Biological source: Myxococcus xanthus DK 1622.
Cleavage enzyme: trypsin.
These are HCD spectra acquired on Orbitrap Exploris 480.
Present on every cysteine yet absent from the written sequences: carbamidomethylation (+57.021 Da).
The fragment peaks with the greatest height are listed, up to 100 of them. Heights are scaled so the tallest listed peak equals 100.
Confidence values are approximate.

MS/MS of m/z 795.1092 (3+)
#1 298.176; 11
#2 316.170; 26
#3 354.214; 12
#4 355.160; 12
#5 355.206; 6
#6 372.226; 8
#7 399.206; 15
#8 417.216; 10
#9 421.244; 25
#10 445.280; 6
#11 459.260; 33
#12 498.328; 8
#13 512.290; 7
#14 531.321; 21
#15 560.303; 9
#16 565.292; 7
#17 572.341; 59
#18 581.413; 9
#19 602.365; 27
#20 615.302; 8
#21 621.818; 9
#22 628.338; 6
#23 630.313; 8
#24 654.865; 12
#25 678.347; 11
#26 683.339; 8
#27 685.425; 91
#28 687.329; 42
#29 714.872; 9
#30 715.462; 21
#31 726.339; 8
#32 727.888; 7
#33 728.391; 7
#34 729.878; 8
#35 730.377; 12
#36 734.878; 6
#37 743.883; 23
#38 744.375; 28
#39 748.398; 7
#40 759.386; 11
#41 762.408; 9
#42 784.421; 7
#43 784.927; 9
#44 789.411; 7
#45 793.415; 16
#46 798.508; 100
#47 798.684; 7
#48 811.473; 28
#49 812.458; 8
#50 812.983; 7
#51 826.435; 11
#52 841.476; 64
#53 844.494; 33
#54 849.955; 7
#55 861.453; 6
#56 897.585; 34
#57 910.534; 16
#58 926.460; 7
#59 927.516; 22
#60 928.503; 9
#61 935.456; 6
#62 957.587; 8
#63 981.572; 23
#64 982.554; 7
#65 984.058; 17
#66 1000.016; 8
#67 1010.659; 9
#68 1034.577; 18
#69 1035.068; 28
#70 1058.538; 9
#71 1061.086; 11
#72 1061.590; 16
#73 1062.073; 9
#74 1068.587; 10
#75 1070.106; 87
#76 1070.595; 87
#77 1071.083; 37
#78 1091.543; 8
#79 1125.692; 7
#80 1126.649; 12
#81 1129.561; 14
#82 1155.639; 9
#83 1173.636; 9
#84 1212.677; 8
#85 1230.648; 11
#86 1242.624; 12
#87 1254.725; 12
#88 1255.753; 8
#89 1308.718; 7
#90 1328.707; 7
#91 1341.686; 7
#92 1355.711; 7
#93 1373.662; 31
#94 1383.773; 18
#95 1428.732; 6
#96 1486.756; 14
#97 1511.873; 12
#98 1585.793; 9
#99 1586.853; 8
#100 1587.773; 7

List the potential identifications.
MIATLNDLKEEDLVIILSQPK [99%]

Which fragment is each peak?
- y3, 372.226
- y4, 459.260
- y5, 572.341
- y6, 685.425
- y7, 798.508
- y8, 897.585
- y9, 1010.659
- y10, 1125.692
- y11, 1254.725
- y12, 1383.773
- y13, 1511.873
- y14++, 812.983
- y16++, 927.516
- y17++, 984.058
- y18++, 1034.577
- y19++, 1070.106
- y20++, 1126.649
- b3, 316.170
- b4, 417.216
- b7, 759.386
- b10++, 565.292
- b12, 1373.662
- b12++, 687.329
- b13, 1486.756
- b13++, 743.883
- b14, 1585.793
- b14++, 793.415
- b15++, 849.955
- b19++, 1070.595
- y3-H2O, 354.214
- y19-H2O++, 1061.086
- b4-H2O, 399.206
- b5-H2O, 512.290
- b9-H2O, 982.554
- b13-H2O++, 734.878
- b19-H2O++, 1061.590
- b19-NH3++, 1062.073

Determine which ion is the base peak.
The m/z 798.508 peak is y7, meaning the last 7 residues (IILSQPK), charge 1+.

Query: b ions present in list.
b3, b4, b7, b10, b12, b13, b14, b15 and b19.

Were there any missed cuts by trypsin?
1 skipped, after K9.